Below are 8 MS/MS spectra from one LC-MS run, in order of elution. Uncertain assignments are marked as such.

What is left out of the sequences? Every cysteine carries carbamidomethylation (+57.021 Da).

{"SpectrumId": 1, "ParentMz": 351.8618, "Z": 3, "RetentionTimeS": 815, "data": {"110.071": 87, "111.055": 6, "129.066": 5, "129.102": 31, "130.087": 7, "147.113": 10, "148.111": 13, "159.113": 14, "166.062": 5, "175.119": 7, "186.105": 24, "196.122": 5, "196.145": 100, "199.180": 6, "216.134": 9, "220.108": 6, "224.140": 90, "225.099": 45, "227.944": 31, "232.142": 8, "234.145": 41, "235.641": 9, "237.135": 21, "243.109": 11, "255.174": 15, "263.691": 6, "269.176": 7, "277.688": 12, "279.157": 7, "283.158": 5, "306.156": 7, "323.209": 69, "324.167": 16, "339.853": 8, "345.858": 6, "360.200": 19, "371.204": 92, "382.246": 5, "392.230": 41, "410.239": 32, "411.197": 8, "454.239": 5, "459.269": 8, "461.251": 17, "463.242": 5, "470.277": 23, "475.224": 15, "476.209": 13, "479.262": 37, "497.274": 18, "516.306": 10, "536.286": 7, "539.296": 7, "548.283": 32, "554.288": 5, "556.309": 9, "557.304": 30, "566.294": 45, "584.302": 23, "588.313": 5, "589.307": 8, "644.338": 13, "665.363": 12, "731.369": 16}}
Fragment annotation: -
Plausible peptides: none found

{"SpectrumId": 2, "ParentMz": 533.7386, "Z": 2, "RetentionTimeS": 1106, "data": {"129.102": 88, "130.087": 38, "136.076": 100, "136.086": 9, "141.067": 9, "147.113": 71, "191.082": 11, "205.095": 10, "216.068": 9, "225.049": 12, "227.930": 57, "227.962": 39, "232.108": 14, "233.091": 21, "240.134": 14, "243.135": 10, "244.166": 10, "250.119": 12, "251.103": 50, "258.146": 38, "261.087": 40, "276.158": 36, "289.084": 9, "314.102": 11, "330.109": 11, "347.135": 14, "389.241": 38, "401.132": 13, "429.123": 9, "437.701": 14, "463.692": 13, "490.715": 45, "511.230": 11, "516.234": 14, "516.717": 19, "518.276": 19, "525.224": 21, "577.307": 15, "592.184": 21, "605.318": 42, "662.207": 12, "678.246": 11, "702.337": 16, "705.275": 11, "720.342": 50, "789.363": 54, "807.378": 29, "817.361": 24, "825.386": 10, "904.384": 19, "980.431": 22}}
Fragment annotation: y1+ +K at 147.11 | y2+ +E at 276.16 | y3+ +L at 389.24 | y4+ +E at 518.28 | y5+ +S at 605.32 | y6+ +D at 720.34 | y7+ +S(-h2o) at 789.36 | b3+ +NYS(-h2o) at 347.14 | b6+ +DSE at 678.25 | y1-H2O+ at 129.10 | y1-NH3+ at 130.09 | y2-H2O+ at 258.15 | y6-H2O+ at 702.34 | b2-NH3+ at 261.09 | b3-NH3+ at 330.11 | a2+ at 250.12 | precursor-NH3++ at 525.22 | internal YS(-h2o) at 233.09 | internal EL at 243.14 | internal S(-h2o)DSE at 401.13 | immonium Y at 136.08
Plausible peptides:
- NYS(-h2o)DSELEK	0.70
- NYSD(-h2o)SELEK	0.20

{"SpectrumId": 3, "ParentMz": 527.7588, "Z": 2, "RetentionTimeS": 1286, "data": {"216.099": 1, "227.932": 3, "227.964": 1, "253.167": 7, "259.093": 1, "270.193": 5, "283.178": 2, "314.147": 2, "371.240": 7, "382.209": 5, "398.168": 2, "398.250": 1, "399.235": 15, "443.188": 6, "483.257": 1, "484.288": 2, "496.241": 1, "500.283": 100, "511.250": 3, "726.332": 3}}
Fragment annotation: y4+ at 496.24 | y6+ +TQ(deam) at 726.33 | b3+ +GGT at 216.10
Plausible peptides:
- GGTLTQ(deam)YEGK	0.65

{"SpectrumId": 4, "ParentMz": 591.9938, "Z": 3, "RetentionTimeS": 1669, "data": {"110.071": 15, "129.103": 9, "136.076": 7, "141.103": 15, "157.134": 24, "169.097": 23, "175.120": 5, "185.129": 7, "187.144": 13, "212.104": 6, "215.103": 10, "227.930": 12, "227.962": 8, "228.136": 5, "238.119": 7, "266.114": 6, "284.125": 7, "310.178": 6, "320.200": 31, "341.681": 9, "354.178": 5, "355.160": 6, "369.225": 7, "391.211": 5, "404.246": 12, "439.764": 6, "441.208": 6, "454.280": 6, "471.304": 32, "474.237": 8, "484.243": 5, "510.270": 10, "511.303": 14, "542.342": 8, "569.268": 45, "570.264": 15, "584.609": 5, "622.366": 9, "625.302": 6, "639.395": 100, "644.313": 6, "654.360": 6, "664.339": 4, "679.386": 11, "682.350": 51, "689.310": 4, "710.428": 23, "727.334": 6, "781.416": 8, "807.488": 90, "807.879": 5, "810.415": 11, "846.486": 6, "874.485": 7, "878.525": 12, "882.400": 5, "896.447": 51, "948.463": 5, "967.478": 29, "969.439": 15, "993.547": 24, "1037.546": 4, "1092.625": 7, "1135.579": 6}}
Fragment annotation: y4+ at 471.30 | y5+ +A at 542.34 | y6+ +P at 639.40 | y6++ at 320.20 | y7+ +A at 710.43 | y8+ +P at 807.49 | y8++ at 404.25 | y9+ +A at 878.53 | y9++ at 439.76 | y10+ +D at 993.55 | y11+ +V at 1092.63 | b5+ at 441.21 | b7+ +AG at 569.27 | b8+ +L at 682.35 | b9+ +V at 781.42 | b10+ +D at 896.45 | b11+ +A at 967.48 | b13+ +PA at 1135.58 | y1-H2O+ at 129.10 | y4-NH3+ at 454.28 | y6-NH3+ at 622.37 | b2-H2O+ at 212.10 | b3-NH3+ at 284.13 | b4-H2O+ at 354.18 | b4-NH3+ at 355.16 | b8-H2O+ at 664.34 | a8+ at 654.36 | internal AP-CO at 141.10 | internal AP at 169.10 | internal VD at 215.10
Plausible peptides:
- QTAAS(-h2o)AGLVDAPAPAPARK	0.65
- QT(-h2o)AASAGLVDAPAPAPARK	0.05

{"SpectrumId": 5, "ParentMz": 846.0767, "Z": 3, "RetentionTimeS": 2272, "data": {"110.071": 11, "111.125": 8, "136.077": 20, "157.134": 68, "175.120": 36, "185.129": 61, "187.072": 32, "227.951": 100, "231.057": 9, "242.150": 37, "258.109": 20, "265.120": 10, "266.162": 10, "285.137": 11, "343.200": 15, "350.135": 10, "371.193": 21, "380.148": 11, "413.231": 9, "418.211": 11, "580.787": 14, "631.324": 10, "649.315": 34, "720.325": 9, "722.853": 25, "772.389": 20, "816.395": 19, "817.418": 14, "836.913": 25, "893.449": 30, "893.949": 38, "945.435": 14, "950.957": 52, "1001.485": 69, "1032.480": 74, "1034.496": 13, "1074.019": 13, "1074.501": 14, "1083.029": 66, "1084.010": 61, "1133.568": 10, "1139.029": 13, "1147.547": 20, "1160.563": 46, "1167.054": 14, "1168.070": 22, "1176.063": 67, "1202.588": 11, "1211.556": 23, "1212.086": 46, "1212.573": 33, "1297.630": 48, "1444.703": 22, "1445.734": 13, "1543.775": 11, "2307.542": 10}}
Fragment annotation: y1+ +R at 175.12 | y3+ +QD at 418.21 | y5+ +NV at 631.32 | y7+ +NA at 816.40 | y8+ +E at 945.44 | y9+ +S at 1032.48 | y10+ +K at 1160.56 | y10++ at 580.79 | y11+ +H at 1297.63 | y11++ at 649.32 | y12+ +F at 1444.70 | y12++ at 722.85 | y13+ +V at 1543.78 | y13++ at 772.39 | y14++ +E at 836.91 | y15++ +L at 893.45 | y16++ +D at 950.96 | y17++ +T at 1001.49 | y18++ +Y at 1083.03 | y19++ +E at 1147.55 | y20++ +G at 1176.06 | y21++ +A at 1211.56 | b2+ +LA at 185.13 | b3+ +G at 242.15 | b4+ +E at 371.19 | y18-H2O++ at 1074.02 | y18-NH3++ at 1074.50 | y19-NH3++ at 1139.03 | y20-H2O++ at 1167.05 | a2+ at 157.13 | a4+ at 343.20 | internal GE at 187.07 | internal AGE at 258.11 | internal YT at 265.12 | internal HK at 266.16 | internal FH at 285.14 | internal GEY at 350.14 | internal YTD at 380.15 | internal FHK at 413.23 | immonium H at 110.07 | immonium Y at 136.08 | y15++ M+1 at 893.95
Plausible peptides:
- LAGEYTDLEVFHKSENANVQDR with an M+1 precursor	0.99

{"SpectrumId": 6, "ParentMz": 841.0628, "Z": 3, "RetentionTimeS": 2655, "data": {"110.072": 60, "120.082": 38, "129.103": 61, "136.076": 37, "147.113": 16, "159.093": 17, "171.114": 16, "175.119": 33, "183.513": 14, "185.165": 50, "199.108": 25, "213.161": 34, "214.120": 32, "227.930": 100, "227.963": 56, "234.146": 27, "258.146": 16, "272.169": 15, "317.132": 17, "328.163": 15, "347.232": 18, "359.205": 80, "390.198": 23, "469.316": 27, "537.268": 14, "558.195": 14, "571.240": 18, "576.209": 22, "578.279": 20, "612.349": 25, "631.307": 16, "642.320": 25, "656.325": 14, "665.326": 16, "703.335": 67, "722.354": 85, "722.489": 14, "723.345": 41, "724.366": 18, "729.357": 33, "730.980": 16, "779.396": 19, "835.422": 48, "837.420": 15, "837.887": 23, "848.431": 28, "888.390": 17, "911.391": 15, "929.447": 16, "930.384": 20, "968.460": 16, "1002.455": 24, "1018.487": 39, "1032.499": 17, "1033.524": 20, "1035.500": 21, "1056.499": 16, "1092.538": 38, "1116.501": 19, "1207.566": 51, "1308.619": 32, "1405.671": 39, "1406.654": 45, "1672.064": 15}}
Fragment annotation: y1+ +K at 147.11 | y4+ +GGE at 390.20 | y5+ +F at 537.27 | y7+ +GA at 665.33 | y8+ +G at 722.35 | y9+ +I at 835.42 | y11+ +AE at 1035.50 | y12+ +G at 1092.54 | y13+ +N(deam) at 1207.57 | y14+ +T at 1308.62 | y15+ +P at 1405.67 | y15++ at 703.34 | b6+ at 576.21 | b9+ +VNV at 888.39 | y1-H2O+ at 129.10 | y2-H2O+ at 258.15 | y11-NH3+ at 1018.49 | b6-H2O+ at 558.20 | internal NVN at 328.16 | internal PTN(deam)GAE at 571.24 | immonium F at 120.08
Plausible peptides:
- GSDCGVVNVNIPTN(deam)GAEIGGAFGGEK with an M+1 precursor	0.90

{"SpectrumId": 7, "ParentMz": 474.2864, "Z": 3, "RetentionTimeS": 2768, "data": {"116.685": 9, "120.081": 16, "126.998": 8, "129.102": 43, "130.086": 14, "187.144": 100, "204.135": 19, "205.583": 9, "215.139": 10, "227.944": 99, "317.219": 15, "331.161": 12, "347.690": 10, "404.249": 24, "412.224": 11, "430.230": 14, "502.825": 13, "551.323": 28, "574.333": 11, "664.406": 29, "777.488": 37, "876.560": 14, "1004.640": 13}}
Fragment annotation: y2+ +GK at 204.14 | y3+ +L at 317.22 | y4+ +S at 404.25 | y5+ +F at 551.32 | y6+ +L at 664.41 | y7+ +L at 777.49 | y8+ +V at 876.56 | y9+ +K at 1004.64 | y9++ at 502.83 | b2+ +TL at 215.14 | y1-H2O+ at 129.10 | y1-NH3+ at 130.09 | a2+ at 187.14 | internal SDK at 331.16 | internal SDKV at 430.23 | immonium F at 120.08
Plausible peptides:
- TLSDKVLLFSLGK	0.75

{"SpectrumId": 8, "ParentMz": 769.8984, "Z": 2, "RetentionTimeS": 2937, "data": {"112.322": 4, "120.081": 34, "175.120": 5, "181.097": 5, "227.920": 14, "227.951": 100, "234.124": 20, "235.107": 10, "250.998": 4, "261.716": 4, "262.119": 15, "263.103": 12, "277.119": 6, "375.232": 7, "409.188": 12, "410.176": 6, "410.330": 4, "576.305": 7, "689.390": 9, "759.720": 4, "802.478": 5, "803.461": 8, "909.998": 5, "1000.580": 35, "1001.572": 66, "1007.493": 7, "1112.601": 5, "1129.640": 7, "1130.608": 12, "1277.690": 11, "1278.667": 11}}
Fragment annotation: y1+ +R at 175.12 | y3+ +VT at 375.23 | y7+ at 803.46 | y9+ +PT at 1001.57 | y10+ +E at 1130.61 | y11+ +F at 1277.69 | b2+ +NF at 262.12 | b3+ +F at 409.19 | y10-H2O+ at 1112.60 | a2+ at 234.12 | internal FE at 277.12 | immonium F at 120.08
Plausible peptides:
- NFFEPTLLSN(deam)VTR	0.35

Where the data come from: The study's record names Mus musculus and Heterocephalus glaber. Experimental condition: extract: in-gel tryptic digest. The sample was digested using trypsin. Fragment spectra were generated by HCD and measured on Orbitrap Exploris 480.